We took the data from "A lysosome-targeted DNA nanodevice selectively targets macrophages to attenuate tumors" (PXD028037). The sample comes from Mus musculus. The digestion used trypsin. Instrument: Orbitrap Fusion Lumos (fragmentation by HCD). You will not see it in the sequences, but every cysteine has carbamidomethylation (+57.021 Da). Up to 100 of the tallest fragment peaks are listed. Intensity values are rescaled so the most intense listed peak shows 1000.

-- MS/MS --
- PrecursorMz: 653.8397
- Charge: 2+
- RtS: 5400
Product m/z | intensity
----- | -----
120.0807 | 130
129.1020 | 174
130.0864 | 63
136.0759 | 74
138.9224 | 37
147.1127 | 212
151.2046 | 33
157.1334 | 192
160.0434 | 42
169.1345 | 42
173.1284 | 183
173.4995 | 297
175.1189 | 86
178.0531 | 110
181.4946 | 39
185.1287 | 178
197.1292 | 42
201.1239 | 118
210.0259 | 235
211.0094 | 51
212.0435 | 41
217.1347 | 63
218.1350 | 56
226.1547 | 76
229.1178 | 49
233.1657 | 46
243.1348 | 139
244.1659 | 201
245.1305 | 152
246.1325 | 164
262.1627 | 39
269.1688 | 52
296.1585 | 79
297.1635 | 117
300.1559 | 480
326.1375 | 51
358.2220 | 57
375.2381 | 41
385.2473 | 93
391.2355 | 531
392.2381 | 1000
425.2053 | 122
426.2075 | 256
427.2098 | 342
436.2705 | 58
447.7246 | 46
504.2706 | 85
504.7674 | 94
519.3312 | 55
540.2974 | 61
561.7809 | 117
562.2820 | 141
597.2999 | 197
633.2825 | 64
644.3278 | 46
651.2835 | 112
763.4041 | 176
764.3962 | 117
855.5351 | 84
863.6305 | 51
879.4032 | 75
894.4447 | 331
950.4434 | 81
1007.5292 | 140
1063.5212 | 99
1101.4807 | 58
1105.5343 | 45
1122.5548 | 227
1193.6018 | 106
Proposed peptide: IADLMEDKFPK
Assignment confidence: 0.99
Mods: none
Elemental formula: C59H95N13O18S
Monoisotopic mass: 1305.6639 Da
Error: +0.7 ppm
Cleavages seen: 9 of 10
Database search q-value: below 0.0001
Fragment ions: 391.24 -> y3, 300.16 -> b3, 894.44 -> y7, 1122.55 -> y9, 147.11 -> y1, 244.17 -> y2, 597.30 -> y10++, 157.13 -> a2, 185.13 -> b2, 763.40 -> y6, 129.10 -> y1-H2O, 562.28 -> y9++ isotope, 1007.53 -> y8, 120.08 -> immonium F, 561.78 -> y9++, 1193.60 -> y10, 1063.52 -> b9, 504.77 -> y8++ isotope, 504.27 -> y8++, 226.15 -> y2-H2O, 130.09 -> y1-NH3, 519.33 -> y4, 447.72 -> y7++, 1105.53 -> y9-NH3